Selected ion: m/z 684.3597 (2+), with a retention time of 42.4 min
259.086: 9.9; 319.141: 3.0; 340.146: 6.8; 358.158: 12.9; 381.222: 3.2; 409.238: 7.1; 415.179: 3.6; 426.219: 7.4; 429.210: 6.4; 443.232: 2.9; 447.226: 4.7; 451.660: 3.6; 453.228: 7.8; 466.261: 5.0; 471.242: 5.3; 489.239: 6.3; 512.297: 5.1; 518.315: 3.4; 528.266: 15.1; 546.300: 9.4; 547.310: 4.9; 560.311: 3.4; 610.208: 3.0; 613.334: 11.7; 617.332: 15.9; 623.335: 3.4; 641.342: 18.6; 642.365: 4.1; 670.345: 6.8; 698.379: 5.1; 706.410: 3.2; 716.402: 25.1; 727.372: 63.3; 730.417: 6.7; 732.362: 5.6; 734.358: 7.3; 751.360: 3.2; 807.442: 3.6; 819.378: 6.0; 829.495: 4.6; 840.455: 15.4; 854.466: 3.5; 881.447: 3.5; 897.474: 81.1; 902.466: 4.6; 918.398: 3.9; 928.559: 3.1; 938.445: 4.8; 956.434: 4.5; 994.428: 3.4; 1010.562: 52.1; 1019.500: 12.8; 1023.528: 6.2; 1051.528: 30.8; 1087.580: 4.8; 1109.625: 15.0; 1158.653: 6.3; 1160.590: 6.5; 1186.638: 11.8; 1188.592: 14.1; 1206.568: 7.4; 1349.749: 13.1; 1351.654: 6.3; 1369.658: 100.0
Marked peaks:
  897.47 y9
  727.37 y7
  1010.56 y10
  641.34 b6
  840.46 y8
  528.27 b5
  1109.63 y11
  358.16 b3
  1186.64 b12
  613.33 y5
  259.09 b2
  453.23 b4-H2O
  409.24 y3
  340.15 b3-H2O
  670.35 y6
  1158.65 a12
  471.24 b4
  698.38 b7
  466.26 y4
  1087.58 b11
  902.47 b9
  623.34 b6-H2O
Candidate: EEVIGIGGFGKVY (99%)
Elemental formula: C64H98N14O19 | Theoretical neutral mass: 1366.7133 Da | Share of listed intensity explained: 49% | Bonds covered: 11 of 12 | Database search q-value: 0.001 | Protein match: Mitogen-activated protein kinase kinase kinase 11 (MAP3K11, Q16584) | Position in protein: 120-132 | Measured neutral mass: 1366.705 Da | Stretches of unproven order: none
Another precursor seems to contribute: REVWYFGLHY/2 at m/z 685.33, with y2 319.14, y4 489.24, b5 734.36, b7 938.45, b8 1051.53, b9 1188.59

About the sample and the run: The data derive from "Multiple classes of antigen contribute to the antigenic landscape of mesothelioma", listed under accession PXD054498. In terms of species, the sample is from Homo sapiens. Sample details: material: pleural effusion cells; clinical group: epithelioid malignant pleural mesothelioma; extract: HLA class I peptides (W6/32 immunoprecipitation). Digestion enzyme: none used. Analysis was carried out on Bruker Daltonics timsTOF series.